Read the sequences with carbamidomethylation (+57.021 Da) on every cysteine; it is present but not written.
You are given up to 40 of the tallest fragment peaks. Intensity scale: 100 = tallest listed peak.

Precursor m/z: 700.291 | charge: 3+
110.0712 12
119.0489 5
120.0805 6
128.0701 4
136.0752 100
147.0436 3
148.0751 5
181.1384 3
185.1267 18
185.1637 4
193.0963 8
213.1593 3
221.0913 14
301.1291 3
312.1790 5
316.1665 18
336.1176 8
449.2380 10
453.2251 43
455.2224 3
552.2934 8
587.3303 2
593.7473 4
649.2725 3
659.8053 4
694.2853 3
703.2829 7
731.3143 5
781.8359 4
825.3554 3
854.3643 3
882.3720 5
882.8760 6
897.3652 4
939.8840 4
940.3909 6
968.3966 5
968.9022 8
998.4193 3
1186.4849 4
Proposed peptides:
- YGDGGSTFQSTTGHCVHMR(cit): 55%
- YGDGGSTFQ(deam)STTGHCVHMR: 40%
The doubt is over which residue is modified.
Species: Homo sapiens
Neutral mass: 2097.851 Da
Labelled peaks (top candidate): imm. Y 136.0752 | b2 221.0913 | imm. H 110.0712 | a2 193.0963 | y18(2+) iso1 968.9022 | b3 336.1176 | y5 703.2829 | y16(2+) iso1 882.8760 | imm. F 120.0805 | y17(2+) iso1 940.3909 | y12(2+) 731.3143 | y18(2+) 968.3966 | y16(2+) 882.3720 | y7 897.3652 | y13(2+) 781.8359 | y10 1186.4849 | y17(2+) 939.8840 | y10(2+) 593.7473 | y8 998.4193 | y14(2+) 825.3554 | y11-17(2+) 649.2725 | prec-18(3+) 694.2853

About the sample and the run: Origin (species): Homo sapiens. The sample: material: cultured cells; method: SILAC triplex (light, medium, heavy), Q Exactive HCD DDA; mixed cell types: embryonic stem cells, embryonic stem cell-derived MSC, bone marrow-derived MSC; extract: chromatin-bound protein fraction; fraction: 8. The peptides result from digestion with trypsin. Fragmentation = HCD.